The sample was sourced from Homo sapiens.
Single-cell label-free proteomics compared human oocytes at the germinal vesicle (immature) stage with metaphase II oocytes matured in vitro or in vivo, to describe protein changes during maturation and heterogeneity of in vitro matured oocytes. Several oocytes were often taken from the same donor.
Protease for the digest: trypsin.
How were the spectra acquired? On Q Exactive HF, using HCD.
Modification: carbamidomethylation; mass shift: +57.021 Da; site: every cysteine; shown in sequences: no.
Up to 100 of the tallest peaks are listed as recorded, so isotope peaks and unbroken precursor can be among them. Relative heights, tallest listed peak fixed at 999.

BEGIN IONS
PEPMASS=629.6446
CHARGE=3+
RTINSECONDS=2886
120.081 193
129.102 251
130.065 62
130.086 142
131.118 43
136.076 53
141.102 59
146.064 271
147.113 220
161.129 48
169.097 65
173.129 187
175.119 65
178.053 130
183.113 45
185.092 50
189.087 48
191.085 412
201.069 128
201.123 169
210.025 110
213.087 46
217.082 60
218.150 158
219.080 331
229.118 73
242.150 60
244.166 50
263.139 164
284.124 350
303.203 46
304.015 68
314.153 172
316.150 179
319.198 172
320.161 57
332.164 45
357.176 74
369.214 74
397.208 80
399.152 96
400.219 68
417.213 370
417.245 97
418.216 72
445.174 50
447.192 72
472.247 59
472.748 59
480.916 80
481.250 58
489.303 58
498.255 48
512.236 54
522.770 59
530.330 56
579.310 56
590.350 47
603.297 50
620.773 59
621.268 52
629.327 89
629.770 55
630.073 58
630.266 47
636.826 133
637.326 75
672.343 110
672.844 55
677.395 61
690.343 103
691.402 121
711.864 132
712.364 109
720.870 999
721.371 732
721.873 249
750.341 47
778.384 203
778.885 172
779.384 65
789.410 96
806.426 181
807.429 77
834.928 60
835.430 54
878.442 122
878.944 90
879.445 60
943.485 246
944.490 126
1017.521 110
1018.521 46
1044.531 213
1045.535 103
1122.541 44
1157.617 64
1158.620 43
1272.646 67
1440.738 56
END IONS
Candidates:
1. MSLDPADLTHDTTGLTAK (0.99)
Molecular formula: C79H131N21O30S; Theoretical neutral mass: 1885.9091 Da; Backbone bonds with an ion: 16 of 17; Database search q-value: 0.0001; Taxon: Homo sapiens; Residues whose order the peaks leave open: G14-L15
Marked peaks: [(129.102, "y1-H2O"), (130.086, "y1-NH3"), (141.102, "internal-PA-CO"), (147.113, "y1"), (169.097, "internal-PA"), (185.092, "internal-DP-CO"), (189.087, "internal-DT-CO"), (191.085, "a2"), (201.069, "b2-H2O"), (201.123, "y2-NH3"), (213.087, "internal-DP"), (217.082, "internal-DT"), (218.150, "y2"), (219.080, "b2"), (229.118, "internal-LD"), (284.124, "internal-DPA"), (314.153, "b3-H2O"), (316.150, "internal-SLD"), (319.198, "y3"), (332.164, "b3"), (397.208, "internal-LDPA"), (399.152, "internal-DPAD"), (447.192, "b4"), (472.247, "y9++"), (472.748, "y9++ iso1"), (489.303, "y5"), (498.255, "internal-PADLT"), (522.770, "y10++"), (579.310, "y11++"), (590.350, "y6"), (636.826, "y12++"), (637.326, "y12++ iso1"), (672.343, "y13++"), (672.844, "y13++ iso1"), (691.402, "y7"), (711.864, "y14-H2O++"), (712.364, "y14-H2O++ iso1"), (720.870, "y14++"), (721.371, "y14++ iso1"), (721.873, "y14++ iso2"), (778.384, "y15++"), (778.885, "y15++ iso1"), (779.384, "y15++ iso2"), (806.426, "y8"), (807.429, "y8 iso1"), (834.928, "y16++"), (835.430, "y16++ iso1"), (878.442, "y17++"), (878.944, "y17++ iso1"), (879.445, "y17++ iso2"), (943.485, "y9"), (944.490, "y9 iso1"), (1044.531, "y10"), (1045.535, "y10 iso1"), (1157.617, "y11"), (1158.620, "y11 iso1"), (1272.646, "y12"), (1440.738, "y14")]
Likely interfering peptide: LQDIVSALEDR (2+, m/z 629.84): y1 175.119, b2 242.150, b3 357.176, y6 690.343, y7 789.410, y9 1017.521